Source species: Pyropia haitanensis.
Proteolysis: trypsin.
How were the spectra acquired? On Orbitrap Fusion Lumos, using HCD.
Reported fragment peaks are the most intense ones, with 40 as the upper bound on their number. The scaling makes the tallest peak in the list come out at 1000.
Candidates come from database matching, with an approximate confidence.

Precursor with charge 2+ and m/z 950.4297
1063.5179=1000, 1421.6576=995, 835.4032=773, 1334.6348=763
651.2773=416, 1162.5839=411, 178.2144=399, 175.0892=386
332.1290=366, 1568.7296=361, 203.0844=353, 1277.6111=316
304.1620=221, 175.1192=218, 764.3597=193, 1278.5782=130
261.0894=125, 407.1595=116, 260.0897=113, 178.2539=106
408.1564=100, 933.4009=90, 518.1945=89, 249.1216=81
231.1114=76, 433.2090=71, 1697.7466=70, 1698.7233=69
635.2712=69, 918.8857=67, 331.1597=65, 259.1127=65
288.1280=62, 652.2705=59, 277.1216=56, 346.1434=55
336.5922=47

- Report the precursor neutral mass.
  1898.845 Da [(m/z − 1.00728) × 2].

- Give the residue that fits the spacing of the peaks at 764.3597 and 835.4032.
  The spacing of 71.0435 matches alanine (A), whose residue mass is 71.0371.

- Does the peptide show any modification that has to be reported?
  The answer is no.

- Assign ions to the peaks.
  y1 +R: 175.1192
y2 +E: 304.1620
y3 +E: 433.2090
y5 +SM: 651.2773
y6 +L: 764.3597
y7 +A: 835.4032
y9 +ID: 1063.5179
y10 +V: 1162.5839
y11 +D: 1277.6111
y12 +G: 1334.6348
y13 +S: 1421.6576
y14 +F: 1568.7296
y15 +E: 1697.7466
b2 +AM: 203.0844
b3 +E: 332.1290
y8-NH3: 933.4009
a2: 175.0892
int. SGD: 260.0897
int. ME: 261.0894
int. FSGD: 407.1595
int. MEF: 408.1564

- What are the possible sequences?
  - AMEFSGDVIDALSMEER	secure, 99%

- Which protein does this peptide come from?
  Uncharacterized protein (I4F81_005985, A0ACC3BZZ0, Pyropia yezoensis), residues 274 to 290.